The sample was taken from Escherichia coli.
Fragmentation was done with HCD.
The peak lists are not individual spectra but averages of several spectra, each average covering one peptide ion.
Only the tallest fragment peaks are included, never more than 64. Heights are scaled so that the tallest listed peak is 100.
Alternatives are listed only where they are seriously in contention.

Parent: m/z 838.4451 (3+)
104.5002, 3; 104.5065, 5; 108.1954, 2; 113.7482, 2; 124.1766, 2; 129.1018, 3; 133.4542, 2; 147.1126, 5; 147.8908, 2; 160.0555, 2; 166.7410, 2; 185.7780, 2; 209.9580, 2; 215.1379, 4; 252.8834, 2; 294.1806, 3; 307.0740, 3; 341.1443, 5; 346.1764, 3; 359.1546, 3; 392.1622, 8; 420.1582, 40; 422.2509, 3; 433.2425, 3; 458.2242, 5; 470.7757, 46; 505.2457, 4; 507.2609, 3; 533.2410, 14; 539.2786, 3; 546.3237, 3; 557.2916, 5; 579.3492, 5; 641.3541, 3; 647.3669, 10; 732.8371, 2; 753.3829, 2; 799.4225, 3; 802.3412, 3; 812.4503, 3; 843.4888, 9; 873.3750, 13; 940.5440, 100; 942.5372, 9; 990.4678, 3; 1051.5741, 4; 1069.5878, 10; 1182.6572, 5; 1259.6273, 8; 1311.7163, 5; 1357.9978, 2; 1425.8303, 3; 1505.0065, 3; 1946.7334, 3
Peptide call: C(pyrocam)YLIGETAVVLELEPPVTLASQK
Estimated confidence: confident, 99%
Explained intensity: 76% | Backbone bonds with an ion: 13 of 22 | Protein: 5-oxoprolinase subunit B (pxpB, P0AAV4) | Location: 6-28 | Order not fixed by the main ion series: C1-Y2, G5-V9, V10-L11, P16-V17, A20-Q22
Explained peaks:
940.54  y9
470.78  y9^2+
420.16  b3
533.24  b4
873.38  b8-H2O
1069.59  y10
647.37  y6
843.49  y8
392.16  a3
1182.66  y11
579.35  PPVTLA internal
1311.72  y12
147.11  y1
215.14  TL internal
505.25  a4
1051.57  y10-H2O
422.25  y8^2+
802.34  b7-H2O
307.07  b2
546.32  y5
294.18  PPV internal
433.24  y4
359.15  GETA internal
129.10  y1-H2O
990.47  b9